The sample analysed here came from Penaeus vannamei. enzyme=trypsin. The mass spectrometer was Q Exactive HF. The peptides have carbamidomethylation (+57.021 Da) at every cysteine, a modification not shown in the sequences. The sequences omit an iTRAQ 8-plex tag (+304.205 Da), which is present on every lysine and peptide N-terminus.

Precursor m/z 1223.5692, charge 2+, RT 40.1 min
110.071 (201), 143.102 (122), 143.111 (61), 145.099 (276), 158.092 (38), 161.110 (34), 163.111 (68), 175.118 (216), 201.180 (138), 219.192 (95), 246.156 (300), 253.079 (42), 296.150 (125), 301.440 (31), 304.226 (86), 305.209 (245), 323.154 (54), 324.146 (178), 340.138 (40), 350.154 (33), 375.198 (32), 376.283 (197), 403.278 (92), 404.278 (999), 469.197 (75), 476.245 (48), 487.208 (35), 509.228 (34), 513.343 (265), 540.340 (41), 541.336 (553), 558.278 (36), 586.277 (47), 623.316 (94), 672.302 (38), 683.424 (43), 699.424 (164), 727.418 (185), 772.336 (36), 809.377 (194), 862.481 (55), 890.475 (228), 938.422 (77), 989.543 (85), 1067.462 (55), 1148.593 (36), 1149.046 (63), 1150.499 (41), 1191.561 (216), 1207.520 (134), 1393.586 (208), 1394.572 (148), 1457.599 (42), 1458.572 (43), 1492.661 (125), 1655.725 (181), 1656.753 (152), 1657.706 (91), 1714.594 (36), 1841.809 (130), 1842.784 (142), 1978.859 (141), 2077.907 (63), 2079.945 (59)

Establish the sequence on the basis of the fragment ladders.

A neutral mass of 2445.124 Da follows from the precursor at m/z 1223.5692 with charge 2+.

y series, reading in from the C-terminus, initial value water plus a proton (19.018):
y1 175.118: +156.100 = R
y2 246.156: +71.038 = A
y3 375.198: +129.042 = E
y4 476.245: +101.047 = T
y5 623.316: +147.071 = F
y ion 809.377: +186.061 = maybe W, or A + D, or E + G; order not shown
y ion 938.422: +129.045 = E
y ion 1067.462: +129.040 = E
y ion 1457.599: +390.137 = an unassigned stretch
Last y -> MH+ (whole peptide): 988.53 = an unassigned stretch

b ions in order from the N-terminus, measured from a proton (1.007):
b1 404.278: +403.271 = V with the terminal +304.21
b2 541.336: +137.058 = H
b3 727.418: +186.082 = W
b4 890.475: +163.057 = Y
b5 989.543: +99.068 = V

So far the sequence reads VHWYV<390.137>EE<186.061>FTEAR, with masses in place of the unread parts.

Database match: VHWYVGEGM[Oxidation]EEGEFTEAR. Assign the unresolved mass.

The gap of 390.137 is GEGM[Oxidation], calculated 390.121.
The gap of 186.061 is GE, calculated 186.064.
The whole peptide comes to 2445.121 Da, against 2445.124 measured.

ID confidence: secure
Identified fragments: 110.071 (immonium H); 158.092 (y1-NH3); 175.118 (y1); 246.156 (y2); 296.150 (internal HW-CO); 305.209 (tag ion); 324.146 (internal HW); 375.198 (y3); 376.283 (a1); 404.278 (b1); 476.245 (y4); 487.208 (internal HWY); 513.343 (a2); 541.336 (b2); 586.277 (internal HWYV); 623.316 (y5); 699.424 (a3); 727.418 (b3); 809.377 (y7); 862.481 (a4); 890.475 (b4); 938.422 (y8); 989.543 (b5); 1067.462 (y9); 1150.499 (y10-CH4SO); 1191.561 (prec-CH4SO^2+); 1207.520 (y11-CH4SO); 1393.586 (y13-CH4SO); 1457.599 (y13); 1492.661 (y14-CH4SO); 1655.725 (y15-CH4SO); 1978.859 (y17-CH4SO)